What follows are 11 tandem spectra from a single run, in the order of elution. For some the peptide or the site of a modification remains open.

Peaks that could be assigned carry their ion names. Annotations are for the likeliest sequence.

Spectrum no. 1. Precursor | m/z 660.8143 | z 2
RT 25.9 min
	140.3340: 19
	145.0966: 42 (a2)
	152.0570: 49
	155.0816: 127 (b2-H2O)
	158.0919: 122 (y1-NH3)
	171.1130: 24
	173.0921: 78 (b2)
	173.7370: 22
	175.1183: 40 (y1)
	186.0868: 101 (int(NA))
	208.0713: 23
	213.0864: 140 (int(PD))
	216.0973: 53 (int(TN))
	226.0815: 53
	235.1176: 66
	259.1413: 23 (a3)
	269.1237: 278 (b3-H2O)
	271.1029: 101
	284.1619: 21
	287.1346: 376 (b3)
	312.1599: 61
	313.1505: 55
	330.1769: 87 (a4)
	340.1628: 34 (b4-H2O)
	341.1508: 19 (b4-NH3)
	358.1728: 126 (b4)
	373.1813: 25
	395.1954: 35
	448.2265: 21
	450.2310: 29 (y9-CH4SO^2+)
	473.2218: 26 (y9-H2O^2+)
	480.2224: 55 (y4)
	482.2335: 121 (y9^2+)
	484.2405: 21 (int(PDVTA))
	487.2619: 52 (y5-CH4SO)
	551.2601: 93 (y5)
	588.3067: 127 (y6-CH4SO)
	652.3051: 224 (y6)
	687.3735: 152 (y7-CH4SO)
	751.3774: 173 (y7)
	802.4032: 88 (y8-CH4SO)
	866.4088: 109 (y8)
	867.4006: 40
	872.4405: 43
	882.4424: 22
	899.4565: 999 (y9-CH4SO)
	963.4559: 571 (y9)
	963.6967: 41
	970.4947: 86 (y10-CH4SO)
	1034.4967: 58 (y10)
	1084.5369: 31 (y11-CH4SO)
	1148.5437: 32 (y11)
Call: ATNAPDVTASM[+15.9949]AR (0.99)
Share of listed intensity explained: 87% | Taxon: Cupriavidus metallidurans

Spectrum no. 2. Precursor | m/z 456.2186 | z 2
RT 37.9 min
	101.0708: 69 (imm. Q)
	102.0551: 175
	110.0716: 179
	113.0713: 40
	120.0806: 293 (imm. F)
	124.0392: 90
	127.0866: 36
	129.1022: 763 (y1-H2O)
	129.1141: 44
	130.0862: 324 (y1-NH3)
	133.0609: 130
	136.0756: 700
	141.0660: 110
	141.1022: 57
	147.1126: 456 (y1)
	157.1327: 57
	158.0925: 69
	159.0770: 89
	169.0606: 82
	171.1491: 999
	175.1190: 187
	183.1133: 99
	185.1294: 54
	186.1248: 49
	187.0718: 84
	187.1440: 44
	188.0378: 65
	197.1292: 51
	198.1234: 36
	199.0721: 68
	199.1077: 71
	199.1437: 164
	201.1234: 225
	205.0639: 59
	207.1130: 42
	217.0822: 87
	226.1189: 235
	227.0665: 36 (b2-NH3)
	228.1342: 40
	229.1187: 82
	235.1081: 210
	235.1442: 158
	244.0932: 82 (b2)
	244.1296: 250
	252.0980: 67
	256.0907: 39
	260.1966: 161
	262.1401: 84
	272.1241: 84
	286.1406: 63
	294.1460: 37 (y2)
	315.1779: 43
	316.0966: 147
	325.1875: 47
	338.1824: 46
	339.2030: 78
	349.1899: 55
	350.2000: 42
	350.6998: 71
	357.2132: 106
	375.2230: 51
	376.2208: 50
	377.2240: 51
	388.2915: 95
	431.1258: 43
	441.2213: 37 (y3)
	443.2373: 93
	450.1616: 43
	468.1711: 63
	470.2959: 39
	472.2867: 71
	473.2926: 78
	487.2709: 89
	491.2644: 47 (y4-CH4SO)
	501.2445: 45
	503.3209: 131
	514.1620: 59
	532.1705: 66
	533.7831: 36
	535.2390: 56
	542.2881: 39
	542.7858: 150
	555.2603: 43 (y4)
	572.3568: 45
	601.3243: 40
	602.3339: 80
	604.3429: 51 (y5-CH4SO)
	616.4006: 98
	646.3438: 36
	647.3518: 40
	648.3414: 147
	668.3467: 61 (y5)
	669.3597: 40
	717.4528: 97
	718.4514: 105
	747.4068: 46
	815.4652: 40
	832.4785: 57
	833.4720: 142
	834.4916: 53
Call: DQLNFM[+15.9949]K (0.90)
Share of listed intensity explained: 21% | Taxon: Cupriavidus metallidurans
Probable co-eluting peptide: VVEGM[+15.9949]DTIDKIK (3+, m/z 455.24): b2 199.1437, y2 260.1966, y3 388.2915, y4 503.3209, y5 616.4006, y6 717.4528, y7 832.4785

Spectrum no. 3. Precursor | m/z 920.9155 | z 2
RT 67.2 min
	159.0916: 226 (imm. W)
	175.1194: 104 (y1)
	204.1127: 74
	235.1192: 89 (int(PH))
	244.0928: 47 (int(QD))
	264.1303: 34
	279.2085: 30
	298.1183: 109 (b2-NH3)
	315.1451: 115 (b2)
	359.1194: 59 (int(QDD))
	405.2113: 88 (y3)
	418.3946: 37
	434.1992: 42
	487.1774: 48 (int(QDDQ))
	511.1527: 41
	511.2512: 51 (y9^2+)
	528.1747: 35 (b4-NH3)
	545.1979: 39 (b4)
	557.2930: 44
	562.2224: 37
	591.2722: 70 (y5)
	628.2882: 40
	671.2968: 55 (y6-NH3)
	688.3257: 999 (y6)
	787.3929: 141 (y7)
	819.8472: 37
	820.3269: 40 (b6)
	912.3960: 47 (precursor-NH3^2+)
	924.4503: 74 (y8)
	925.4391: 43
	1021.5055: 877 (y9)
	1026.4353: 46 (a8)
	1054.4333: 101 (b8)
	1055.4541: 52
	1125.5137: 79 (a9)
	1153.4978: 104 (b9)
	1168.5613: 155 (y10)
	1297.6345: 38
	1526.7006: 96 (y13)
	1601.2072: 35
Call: WQDDQFPHVPGETER (0.99)
Share of listed intensity explained: 87% | Taxon: Cupriavidus metallidurans

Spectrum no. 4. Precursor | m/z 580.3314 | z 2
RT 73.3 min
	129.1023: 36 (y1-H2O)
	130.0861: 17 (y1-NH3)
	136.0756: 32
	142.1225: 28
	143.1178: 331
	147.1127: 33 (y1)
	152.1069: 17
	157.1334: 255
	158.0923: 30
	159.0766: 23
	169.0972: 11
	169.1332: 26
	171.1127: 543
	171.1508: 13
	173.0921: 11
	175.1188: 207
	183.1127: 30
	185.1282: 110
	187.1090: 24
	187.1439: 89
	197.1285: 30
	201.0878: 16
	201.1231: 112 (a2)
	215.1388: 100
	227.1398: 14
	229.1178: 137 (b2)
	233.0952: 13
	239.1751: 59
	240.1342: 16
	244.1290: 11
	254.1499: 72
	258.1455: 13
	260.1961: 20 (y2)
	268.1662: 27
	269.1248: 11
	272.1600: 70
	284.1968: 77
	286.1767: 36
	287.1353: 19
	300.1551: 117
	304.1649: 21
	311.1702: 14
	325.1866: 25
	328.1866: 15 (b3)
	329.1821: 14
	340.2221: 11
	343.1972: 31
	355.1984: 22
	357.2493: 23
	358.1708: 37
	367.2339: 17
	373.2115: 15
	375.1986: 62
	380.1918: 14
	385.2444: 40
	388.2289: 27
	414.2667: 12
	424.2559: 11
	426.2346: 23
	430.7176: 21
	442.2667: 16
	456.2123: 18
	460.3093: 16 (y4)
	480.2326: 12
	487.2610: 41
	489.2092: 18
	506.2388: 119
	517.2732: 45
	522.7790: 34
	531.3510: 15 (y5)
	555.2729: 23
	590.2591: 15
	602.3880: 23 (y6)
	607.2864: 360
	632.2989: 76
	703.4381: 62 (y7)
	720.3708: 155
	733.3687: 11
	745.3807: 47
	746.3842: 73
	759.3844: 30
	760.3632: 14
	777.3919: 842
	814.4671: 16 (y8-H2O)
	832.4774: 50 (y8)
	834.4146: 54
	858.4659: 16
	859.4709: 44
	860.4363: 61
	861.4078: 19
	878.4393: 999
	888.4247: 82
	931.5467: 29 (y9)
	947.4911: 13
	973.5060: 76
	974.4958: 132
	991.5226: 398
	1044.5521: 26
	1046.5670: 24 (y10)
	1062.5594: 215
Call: LDVETAATVIK (0.90)
Share of listed intensity explained: 8% | Taxon: Cupriavidus metallidurans
Probable co-eluting peptide: VALTGLTMAER (2+, m/z 581.32): b2 171.1127, y1 175.1188, b3 284.1968, y3 375.1986, b4 385.2444, b5 442.2667, y4 506.2388, y5 607.2864, y6 720.3708, y7 777.3919, y8 878.4393, y9 991.5226, y10 1062.5594

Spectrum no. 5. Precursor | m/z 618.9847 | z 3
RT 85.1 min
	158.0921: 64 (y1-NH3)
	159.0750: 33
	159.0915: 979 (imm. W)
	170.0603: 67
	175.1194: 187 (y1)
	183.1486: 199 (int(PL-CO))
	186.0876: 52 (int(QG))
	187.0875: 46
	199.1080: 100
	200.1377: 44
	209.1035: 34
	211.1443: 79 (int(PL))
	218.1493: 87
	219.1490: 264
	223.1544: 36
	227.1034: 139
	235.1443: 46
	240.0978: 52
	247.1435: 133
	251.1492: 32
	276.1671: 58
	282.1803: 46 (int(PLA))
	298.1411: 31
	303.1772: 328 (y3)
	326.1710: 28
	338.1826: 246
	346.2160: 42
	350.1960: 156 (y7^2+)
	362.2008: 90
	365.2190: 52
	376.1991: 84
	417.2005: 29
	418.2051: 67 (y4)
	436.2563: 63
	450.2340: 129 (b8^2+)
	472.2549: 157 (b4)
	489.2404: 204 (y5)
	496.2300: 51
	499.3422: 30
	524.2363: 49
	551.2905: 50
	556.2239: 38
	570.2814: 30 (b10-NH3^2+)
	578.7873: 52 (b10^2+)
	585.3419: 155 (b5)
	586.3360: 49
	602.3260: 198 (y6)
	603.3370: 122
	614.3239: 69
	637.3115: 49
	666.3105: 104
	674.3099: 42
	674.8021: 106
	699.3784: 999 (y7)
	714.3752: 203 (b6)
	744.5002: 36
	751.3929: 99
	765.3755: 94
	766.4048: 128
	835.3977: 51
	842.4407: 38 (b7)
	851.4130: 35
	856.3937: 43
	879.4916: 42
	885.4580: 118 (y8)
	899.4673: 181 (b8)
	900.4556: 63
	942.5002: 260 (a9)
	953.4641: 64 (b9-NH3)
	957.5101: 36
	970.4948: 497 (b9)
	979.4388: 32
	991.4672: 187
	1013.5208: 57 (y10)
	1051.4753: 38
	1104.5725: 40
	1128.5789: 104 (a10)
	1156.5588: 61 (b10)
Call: RTVDLEQGAWPLADAGR (0.99)
Share of listed intensity explained: 62% | Taxon: Cupriavidus metallidurans

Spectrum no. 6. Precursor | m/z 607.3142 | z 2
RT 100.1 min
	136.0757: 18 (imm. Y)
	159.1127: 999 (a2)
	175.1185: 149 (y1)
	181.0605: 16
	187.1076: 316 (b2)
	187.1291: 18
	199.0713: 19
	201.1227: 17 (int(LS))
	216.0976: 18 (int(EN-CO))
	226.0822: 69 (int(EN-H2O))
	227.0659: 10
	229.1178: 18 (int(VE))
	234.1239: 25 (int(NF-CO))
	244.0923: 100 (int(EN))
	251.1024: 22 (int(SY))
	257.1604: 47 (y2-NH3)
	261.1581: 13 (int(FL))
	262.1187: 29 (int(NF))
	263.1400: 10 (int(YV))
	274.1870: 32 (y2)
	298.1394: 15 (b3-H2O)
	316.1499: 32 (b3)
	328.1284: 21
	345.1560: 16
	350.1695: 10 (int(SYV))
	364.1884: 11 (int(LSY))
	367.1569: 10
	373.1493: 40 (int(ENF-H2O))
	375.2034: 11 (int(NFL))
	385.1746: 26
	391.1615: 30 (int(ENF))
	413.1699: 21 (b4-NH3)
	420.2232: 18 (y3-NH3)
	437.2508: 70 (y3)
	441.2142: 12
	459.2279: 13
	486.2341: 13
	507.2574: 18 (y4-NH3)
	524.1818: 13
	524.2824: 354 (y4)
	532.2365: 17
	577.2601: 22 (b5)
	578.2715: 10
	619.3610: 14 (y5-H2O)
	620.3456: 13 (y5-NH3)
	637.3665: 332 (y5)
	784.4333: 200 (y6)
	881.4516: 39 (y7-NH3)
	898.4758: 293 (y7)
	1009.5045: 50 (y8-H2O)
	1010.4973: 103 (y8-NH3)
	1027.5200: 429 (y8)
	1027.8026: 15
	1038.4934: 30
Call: SVENFLSYVR (0.99)
Share of listed intensity explained: 94% | Taxon: Cupriavidus metallidurans

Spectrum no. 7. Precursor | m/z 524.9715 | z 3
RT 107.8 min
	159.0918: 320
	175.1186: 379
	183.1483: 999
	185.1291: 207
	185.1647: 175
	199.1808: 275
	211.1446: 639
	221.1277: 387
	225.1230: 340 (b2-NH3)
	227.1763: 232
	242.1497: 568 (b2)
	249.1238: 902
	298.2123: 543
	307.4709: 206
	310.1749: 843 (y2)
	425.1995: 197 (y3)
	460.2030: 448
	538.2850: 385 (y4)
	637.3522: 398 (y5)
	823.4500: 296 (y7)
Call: LQPILGQSVVLDYK (0.90)
Share of listed intensity explained: 35% | Taxon: Cupriavidus metallidurans

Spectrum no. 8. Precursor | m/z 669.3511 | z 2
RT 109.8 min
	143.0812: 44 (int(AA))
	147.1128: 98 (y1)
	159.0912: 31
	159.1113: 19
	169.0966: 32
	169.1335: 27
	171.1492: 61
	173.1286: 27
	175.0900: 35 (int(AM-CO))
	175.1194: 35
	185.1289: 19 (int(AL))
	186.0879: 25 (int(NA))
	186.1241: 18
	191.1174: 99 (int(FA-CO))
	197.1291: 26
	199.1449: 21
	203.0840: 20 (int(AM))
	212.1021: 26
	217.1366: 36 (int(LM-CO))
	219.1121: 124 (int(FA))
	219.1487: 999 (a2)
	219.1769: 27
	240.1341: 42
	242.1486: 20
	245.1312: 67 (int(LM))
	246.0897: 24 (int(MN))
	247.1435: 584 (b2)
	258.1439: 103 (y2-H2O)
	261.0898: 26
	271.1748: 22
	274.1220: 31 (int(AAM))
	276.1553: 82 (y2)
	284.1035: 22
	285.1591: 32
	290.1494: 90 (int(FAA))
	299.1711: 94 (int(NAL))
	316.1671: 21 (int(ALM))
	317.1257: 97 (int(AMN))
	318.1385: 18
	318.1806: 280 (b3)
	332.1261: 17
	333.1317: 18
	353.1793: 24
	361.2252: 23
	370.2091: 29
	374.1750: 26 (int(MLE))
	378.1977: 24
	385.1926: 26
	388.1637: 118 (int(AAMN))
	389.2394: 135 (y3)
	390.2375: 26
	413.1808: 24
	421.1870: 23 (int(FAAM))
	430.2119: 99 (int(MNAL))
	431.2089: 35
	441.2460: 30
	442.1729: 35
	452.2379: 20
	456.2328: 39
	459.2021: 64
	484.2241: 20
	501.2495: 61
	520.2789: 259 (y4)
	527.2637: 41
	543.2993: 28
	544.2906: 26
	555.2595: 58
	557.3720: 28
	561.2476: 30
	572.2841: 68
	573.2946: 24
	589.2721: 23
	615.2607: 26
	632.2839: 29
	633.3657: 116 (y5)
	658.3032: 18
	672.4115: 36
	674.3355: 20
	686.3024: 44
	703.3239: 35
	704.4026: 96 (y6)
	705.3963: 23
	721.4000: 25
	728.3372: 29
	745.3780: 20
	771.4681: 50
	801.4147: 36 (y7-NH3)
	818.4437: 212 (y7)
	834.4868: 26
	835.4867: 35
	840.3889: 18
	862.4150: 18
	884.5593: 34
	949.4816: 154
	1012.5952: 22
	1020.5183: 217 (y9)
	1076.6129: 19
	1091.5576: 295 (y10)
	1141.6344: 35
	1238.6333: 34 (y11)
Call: VFAAMNALMLEK (0.99)
Share of listed intensity explained: 69% | Taxon: Cupriavidus metallidurans

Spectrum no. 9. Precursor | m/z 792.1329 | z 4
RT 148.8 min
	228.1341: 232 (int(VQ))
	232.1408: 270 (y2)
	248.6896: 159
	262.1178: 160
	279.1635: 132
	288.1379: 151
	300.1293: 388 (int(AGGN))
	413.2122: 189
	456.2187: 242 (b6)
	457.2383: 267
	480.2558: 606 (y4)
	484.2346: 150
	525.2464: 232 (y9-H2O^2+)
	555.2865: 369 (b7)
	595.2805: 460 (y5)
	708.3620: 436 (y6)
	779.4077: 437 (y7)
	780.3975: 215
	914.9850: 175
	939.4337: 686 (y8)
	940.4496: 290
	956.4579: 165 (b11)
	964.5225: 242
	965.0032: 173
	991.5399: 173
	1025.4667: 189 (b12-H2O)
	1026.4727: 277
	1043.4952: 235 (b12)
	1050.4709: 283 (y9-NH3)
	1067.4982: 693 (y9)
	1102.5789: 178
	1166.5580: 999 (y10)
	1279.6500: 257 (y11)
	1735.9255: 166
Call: AAGGQAVANTDSVSTWAGGNAIVQC[+57.0215]ALDTFGR (0.90)
Share of listed intensity explained: 70% | Taxon: Cupriavidus metallidurans

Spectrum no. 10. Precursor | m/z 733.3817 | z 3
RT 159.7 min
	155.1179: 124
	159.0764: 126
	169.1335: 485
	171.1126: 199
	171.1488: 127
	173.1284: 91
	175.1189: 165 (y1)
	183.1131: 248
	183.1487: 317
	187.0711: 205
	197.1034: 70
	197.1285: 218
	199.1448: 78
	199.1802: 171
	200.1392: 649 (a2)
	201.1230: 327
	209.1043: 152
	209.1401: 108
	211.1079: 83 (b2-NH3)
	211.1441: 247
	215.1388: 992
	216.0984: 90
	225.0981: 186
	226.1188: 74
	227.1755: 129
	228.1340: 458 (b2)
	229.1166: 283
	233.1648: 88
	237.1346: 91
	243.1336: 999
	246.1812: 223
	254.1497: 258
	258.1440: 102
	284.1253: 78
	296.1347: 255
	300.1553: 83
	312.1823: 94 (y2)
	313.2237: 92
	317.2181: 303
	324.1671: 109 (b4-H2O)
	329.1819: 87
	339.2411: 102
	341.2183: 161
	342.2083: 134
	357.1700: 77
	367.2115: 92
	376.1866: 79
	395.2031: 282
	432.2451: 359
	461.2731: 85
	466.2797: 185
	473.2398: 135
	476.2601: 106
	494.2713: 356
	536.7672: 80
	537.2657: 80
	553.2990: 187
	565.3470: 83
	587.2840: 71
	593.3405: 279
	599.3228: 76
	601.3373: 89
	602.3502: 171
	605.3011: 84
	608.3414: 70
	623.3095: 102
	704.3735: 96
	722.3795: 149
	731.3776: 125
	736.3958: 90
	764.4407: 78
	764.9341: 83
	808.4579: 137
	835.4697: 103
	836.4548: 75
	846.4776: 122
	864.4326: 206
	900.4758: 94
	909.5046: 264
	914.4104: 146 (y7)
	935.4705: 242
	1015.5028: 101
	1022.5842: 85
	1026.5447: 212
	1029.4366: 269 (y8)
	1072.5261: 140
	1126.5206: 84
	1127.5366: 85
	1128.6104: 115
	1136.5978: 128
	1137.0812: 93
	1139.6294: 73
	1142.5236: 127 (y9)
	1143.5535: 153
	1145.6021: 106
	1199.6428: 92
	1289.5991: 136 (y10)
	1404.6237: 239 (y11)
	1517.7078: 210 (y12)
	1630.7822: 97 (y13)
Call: NLGGIIIIDFIDMENVEHR (0.99)
Share of listed intensity explained: 16% | Taxon: Cupriavidus metallidurans
Probable co-eluting peptide: KLAEVIEGADIFLGLSAAGVLKPEMVQK (4+, m/z 732.41): b3 313.2237, y6 731.3776, b10 1026.5447, b11 1139.6294

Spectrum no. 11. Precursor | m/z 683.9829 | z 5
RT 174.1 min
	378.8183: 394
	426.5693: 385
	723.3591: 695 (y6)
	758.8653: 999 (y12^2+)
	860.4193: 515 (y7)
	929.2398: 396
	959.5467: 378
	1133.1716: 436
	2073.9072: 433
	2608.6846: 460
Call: FSALLSNGFIKVVILALIWGYLHHFC[+57.0215]AGIR (0.60) / something unlisted (0.40)

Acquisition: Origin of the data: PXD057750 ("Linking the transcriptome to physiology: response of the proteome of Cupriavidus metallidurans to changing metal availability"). The sample was sourced from Cupriavidus metallidurans CH34. Conditions of this sample: medium: Tris-buffered mineral salt medium with sodium gluconate. enzyme=trypsin. MS instrument: Orbitrap Exploris 480 | fragmentation: HCD.